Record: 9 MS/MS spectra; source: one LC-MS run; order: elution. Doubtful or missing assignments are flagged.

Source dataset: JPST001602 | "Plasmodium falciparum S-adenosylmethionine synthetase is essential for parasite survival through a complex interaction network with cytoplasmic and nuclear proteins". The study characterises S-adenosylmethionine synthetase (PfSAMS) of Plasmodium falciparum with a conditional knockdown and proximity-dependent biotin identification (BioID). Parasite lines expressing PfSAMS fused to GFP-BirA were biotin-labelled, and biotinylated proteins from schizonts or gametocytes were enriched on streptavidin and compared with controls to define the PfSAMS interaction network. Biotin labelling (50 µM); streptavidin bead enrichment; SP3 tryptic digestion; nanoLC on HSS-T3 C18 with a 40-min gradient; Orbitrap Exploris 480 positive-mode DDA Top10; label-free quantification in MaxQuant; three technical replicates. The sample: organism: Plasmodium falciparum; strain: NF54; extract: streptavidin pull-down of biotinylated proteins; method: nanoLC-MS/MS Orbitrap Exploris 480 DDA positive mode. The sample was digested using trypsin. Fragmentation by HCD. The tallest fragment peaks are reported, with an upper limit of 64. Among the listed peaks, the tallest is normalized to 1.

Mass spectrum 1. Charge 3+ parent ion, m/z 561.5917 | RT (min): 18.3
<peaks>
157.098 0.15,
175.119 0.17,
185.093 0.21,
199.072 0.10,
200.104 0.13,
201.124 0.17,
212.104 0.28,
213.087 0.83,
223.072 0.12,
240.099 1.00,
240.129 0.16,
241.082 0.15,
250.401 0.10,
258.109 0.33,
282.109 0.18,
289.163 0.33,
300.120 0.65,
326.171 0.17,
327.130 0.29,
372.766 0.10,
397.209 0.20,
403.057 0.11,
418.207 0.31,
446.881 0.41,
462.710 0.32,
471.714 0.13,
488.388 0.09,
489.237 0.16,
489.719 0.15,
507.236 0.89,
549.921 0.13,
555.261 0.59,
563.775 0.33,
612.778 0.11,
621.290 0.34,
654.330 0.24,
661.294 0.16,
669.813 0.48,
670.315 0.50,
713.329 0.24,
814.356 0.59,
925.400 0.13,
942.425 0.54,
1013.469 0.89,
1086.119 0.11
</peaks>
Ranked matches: {"EQSPDIAQC(+57.02)VHENR": 0.99}
Interpreted peaks:
- b2-H2O+, 240.099
- y8++, 507.236
- y8+, 1013.469
- internal PD, 213.087
- internal SPD, 300.120
- y6+, 814.356
- y4+, 555.261
- y7+, 942.425
- b6+, 670.315
- y11++, 669.813
- y11+++, 446.881
- y10++, 621.290
- y2+, 289.163
- y9++, 563.775
- b2+, 258.109
- y7-H2O++, 462.710
- y3+, 418.207
- b3-H2O+, 327.130
- y12++, 713.329
- y5+, 654.330
- internal SP, 185.093
- internal PDIA, 397.209
- internal SPD-H2O, 282.109
- y1+, 175.119
- internal PDI, 326.171
- y11-NH3++, 661.294
- internal SP-CO, 157.098
- b2-NH3+, 241.082
- y7++, 471.714
- internal AQ, 200.104
- y7-NH3+, 925.400
- y10-NH3++, 612.778

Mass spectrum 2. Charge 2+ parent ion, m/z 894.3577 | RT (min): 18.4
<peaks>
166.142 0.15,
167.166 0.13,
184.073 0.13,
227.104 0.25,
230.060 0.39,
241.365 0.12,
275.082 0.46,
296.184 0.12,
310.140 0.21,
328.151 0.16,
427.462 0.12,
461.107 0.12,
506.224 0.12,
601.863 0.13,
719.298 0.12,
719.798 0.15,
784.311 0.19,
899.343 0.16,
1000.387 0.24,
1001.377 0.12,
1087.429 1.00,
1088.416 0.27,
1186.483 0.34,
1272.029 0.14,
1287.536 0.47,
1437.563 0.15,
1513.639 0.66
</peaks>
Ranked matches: {"C(+57.02)NPETVSTDYDESDR": 0.99}
Interpreted peaks:
- y9+, 1087.429
- y13+, 1513.639
- y11+, 1287.536
- b2+, 275.082
- y10+, 1186.483
- internal PE, 227.104
- y8+, 1000.387
- internal PET-H2O, 310.140
- y6+, 784.311
- internal PET, 328.151
- y7+, 899.343
- y4+, 506.224

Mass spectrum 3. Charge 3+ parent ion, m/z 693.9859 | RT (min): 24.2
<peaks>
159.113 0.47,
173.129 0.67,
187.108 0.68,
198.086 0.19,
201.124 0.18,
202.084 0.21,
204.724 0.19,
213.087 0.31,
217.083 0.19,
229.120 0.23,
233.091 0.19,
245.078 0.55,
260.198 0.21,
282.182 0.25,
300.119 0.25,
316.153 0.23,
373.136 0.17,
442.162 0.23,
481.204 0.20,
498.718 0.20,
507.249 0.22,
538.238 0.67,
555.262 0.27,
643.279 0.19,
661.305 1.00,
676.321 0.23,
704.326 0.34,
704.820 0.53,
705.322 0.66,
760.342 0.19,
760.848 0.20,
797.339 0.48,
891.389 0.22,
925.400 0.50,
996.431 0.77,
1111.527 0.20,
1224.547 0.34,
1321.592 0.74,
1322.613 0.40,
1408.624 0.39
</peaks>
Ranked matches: {"VSIDEQSPDIAQC(+57.02)VHEN(-17.03)R": 0.70}
Interpreted peaks:
- y11++, 661.305
- y8+, 996.431
- y11+, 1321.592
- b2+, 187.108
- y4+, 538.238
- internal SI-CO, 173.129
- y12++ isotope, 705.322
- internal DE, 245.078
- y12++, 704.820
- y7+, 925.400
- y6+, 797.339
- a2+, 159.113
- y12+, 1408.624
- y10+, 1224.547
- internal PD, 213.087
- y9++, 555.262
- b3-H2O+, 282.182
- internal SPD, 300.119
- internal SID, 316.153
- internal ID, 229.120
- y8++, 498.718
- y13-NH3++ isotope, 760.848
- internal DE-CO, 217.083
- y13-NH3++, 760.342
- internal SI, 201.124
- internal DEQ, 373.136

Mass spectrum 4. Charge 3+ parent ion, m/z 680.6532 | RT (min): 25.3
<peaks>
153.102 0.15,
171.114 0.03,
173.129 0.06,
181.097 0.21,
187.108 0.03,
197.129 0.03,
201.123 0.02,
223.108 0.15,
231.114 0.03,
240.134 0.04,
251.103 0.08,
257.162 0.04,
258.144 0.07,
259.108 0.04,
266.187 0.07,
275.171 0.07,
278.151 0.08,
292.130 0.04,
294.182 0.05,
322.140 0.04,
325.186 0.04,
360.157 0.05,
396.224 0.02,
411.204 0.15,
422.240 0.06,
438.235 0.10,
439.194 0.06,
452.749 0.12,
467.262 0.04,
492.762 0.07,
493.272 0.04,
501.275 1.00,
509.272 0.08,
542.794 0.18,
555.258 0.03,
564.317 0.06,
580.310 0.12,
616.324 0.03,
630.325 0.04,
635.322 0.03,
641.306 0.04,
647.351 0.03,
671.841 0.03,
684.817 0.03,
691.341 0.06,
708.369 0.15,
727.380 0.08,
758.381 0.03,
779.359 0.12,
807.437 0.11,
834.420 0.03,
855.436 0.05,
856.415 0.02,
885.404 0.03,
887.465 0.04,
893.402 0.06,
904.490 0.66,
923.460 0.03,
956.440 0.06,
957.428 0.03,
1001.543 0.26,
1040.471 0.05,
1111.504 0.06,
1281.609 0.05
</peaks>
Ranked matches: {"VSIDEQSPDIAQCVHENR": 0.70}
Interpreted peaks:
- y8+, 956.440
- y11+, 1281.609
- y11++, 641.306
- y12++, 684.817
- y7+, 885.404
- b2+, 187.108
- y4+, 555.258
- b8+, 856.415

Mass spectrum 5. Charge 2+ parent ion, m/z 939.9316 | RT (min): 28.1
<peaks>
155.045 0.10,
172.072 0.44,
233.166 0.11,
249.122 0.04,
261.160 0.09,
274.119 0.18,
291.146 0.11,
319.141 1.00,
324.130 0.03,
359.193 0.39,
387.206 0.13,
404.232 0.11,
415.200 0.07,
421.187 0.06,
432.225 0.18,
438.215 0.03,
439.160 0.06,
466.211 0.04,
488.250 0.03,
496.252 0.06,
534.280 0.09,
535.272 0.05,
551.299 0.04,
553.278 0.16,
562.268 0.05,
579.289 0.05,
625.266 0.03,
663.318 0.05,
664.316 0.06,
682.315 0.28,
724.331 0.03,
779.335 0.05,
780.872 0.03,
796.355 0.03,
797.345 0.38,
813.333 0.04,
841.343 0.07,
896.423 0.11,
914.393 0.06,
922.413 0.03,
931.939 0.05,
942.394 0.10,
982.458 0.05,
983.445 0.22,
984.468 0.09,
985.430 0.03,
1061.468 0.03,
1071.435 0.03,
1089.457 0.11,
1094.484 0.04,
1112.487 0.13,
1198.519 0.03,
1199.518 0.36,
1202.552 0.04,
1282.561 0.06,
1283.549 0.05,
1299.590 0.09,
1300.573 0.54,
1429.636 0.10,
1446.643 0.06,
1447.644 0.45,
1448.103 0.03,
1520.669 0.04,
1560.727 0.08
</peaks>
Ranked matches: {"GNFLFTSESVN(+0.98)EGHPDK": 0.99}
Interpreted peaks:
- b3+, 319.141
- y12+, 1300.573
- y13+, 1447.644
- b2+, 172.072
- y3+, 359.193
- y7+, 797.345
- y11+, 1199.518
- y6+, 682.315
- b9+, 983.445
- b4+, 432.225
- y5+, 553.278
- y10+, 1112.487
- internal FL-CO, 233.166
- b8+, 896.423
- a4+, 404.232
- a3+, 291.146
- y13-H2O+, 1429.636
- b2-NH3+, 155.045
- internal FL, 261.160
- y14+, 1560.727
- b4-NH3+, 415.200
- y6-H2O+, 664.316
- y12-H2O+, 1282.561
- internal EGHP, 421.187
- y4+, 496.252
- internal N(+0.98)EGH, 439.160
- y5-H2O+, 535.272
- b5-NH3+, 562.268
- y12-NH3+, 1283.549
- b5+, 579.289
- b6-NH3+, 663.318
- y7-H2O+, 779.335
- y10-H2O+, 1094.484
- a5+, 551.299
- internal FT, 249.122
- b14+, 1520.669
- y13++, 724.331
- y14++, 780.872
- internal EGH, 324.130

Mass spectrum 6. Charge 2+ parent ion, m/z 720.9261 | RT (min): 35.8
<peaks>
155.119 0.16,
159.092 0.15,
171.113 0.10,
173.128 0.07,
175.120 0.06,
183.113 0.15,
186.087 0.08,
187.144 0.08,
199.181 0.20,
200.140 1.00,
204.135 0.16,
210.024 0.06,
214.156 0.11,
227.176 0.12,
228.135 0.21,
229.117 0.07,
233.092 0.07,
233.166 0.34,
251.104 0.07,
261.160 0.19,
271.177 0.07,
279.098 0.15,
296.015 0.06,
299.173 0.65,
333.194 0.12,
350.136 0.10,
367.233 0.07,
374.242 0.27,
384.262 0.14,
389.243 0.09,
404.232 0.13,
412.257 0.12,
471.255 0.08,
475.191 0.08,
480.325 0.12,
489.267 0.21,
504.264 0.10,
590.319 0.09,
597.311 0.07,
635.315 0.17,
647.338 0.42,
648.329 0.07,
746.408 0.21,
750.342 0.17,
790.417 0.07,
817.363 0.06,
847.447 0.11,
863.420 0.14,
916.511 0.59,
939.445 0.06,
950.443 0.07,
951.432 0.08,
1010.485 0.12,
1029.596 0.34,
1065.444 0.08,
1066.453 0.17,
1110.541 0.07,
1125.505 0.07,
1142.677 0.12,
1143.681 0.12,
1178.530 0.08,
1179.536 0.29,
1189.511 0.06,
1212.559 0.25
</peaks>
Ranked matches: {"LGQILGLVGTN(+0.98)GIGK": 0.99}
Interpreted peaks:
- b3+, 299.173
- y10+, 916.511
- y7+, 647.338
- y11+, 1029.596
- y4+, 374.242
- y8+, 746.408
- y5+, 489.267
- internal GIG, 228.135
- y2+, 204.135
- a4+, 384.262
- y12+ isotope, 1143.681
- y12+, 1142.677
- b4+, 412.257
- b2+, 171.113
- y6+, 590.319
- a3+, 271.177

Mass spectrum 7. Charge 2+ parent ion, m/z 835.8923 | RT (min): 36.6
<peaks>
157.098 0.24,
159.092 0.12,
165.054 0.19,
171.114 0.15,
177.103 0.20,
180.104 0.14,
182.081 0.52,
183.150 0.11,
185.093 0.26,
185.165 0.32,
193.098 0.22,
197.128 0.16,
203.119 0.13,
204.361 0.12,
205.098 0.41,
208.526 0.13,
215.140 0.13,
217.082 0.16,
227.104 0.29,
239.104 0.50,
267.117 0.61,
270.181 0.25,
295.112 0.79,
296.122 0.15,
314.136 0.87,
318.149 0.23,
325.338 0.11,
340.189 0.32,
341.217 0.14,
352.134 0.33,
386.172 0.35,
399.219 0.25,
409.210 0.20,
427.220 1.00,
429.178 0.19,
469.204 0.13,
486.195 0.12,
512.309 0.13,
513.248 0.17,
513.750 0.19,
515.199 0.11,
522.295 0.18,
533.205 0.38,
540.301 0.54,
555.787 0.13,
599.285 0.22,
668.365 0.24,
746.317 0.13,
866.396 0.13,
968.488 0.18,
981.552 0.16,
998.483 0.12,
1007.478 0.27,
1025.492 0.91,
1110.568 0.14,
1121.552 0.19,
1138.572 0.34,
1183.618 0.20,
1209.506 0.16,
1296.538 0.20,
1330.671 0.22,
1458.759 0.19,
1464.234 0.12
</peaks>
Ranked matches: {"SPELIGAGDQGIM(+15.99)FGY": 0.99}
Interpreted peaks:
- b4+, 427.220
- b11+, 1025.492
- b3+, 314.136
- internal M(+15.99)F, 295.112
- internal M(+15.99)F-CO, 267.117
- b5+, 540.301
- y1+, 182.081
- y2+, 239.104
- internal FG, 205.098
- y4+, 533.205
- y3+, 386.172
- b12+, 1138.572
- internal M(+15.99)FG, 352.134
- internal PEL, 340.189
- internal PE, 227.104
- b11-H2O+, 1007.478
- b2+, 185.093
- b7+, 668.365
- a2+, 157.098
- internal GIM(+15.99), 318.149
- b4-H2O+, 409.210
- internal FG-CO, 177.103
- b12-NH3+, 1121.552
- b5-H2O+, 522.295
- b3-H2O+, 296.122
- internal IG, 171.114
- a5+, 512.309
- y4-H2O+, 515.199

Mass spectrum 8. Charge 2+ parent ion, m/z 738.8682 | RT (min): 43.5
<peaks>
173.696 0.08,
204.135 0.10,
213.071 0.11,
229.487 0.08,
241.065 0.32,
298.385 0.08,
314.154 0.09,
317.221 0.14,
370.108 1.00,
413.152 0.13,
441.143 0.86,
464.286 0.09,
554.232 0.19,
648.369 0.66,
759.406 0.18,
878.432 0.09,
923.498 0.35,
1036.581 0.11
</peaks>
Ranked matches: {"C(+39.99)PEALFQPSFLGK": 0.75}
Interpreted peaks:
- b3+, 370.108
- b4+, 441.143
- y6+, 648.369
- y8+, 923.498
- b2+, 241.065
- b5+, 554.232
- y7-NH3+, 759.406
- y3+, 317.221
- a4+, 413.152
- a2+, 213.071
- y9+, 1036.581
- y2+, 204.135
- y4+, 464.286

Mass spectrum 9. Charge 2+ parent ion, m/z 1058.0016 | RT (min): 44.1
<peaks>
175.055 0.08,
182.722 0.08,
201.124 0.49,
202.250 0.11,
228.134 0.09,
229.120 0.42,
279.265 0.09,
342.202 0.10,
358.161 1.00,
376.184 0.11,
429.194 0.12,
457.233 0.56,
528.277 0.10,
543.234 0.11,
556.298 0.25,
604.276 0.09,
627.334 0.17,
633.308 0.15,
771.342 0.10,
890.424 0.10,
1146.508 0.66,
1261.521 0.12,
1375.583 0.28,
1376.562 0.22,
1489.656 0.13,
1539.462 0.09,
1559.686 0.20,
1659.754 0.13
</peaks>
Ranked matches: {"DIEVVAINDPFMDLNHLC(+57.02)": 0.99}
Interpreted peaks:
- b3+, 358.161
- y9+, 1146.508
- b4+, 457.233
- a2+, 201.124
- b2+, 229.120
- y11+, 1375.583
- b5+, 556.298
- y13+, 1559.686
- b6+, 627.334
- y10+, 1261.521
- y3+, 429.194
- y4+, 543.234
- y6+, 771.342
- internal IEV, 342.202
- internal PFMDL, 604.276
- internal IN, 228.134